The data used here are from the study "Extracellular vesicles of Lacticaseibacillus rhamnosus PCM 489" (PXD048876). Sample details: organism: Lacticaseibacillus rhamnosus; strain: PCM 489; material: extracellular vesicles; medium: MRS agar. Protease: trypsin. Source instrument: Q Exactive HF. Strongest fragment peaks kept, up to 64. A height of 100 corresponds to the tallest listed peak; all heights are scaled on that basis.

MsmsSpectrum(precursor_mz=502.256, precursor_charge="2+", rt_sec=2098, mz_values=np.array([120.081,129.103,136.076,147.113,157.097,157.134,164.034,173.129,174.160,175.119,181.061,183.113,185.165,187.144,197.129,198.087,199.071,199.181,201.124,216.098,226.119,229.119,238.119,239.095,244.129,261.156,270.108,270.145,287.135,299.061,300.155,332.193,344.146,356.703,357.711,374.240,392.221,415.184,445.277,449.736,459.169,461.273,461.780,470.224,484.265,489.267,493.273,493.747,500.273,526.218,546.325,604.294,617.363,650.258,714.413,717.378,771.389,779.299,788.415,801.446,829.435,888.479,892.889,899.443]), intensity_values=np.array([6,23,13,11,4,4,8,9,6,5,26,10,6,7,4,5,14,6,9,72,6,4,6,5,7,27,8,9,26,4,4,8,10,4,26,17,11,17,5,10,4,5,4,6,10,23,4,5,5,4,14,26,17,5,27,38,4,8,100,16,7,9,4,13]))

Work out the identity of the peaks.
- y1-H2O, 129.103
- y1, 147.113
- b2-H2O, 198.087
- b2-NH3, 199.071
- LD-CO internal, 201.124
- b2, 216.098
- LD internal, 229.119
- y2-NH3, 244.129
- y2, 261.156
- b3-NH3, 270.108
- b3, 287.135
- ALD internal, 300.155
- LDD internal, 344.146
- y3, 374.240
- ALDD internal, 415.184
- y8-H2O(2+), 449.736
- y4, 489.267
- precursor-NH3(2+), 493.747
- y5, 604.294
- y6, 717.378
- y7-NH3, 771.389
- y7, 788.415
- y8-NH3, 899.443

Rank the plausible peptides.
SQALDDLNK - high

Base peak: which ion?
m/z 788.415 is due to y7, that is, the last 7 residues (ALDDLNK), charge 1+.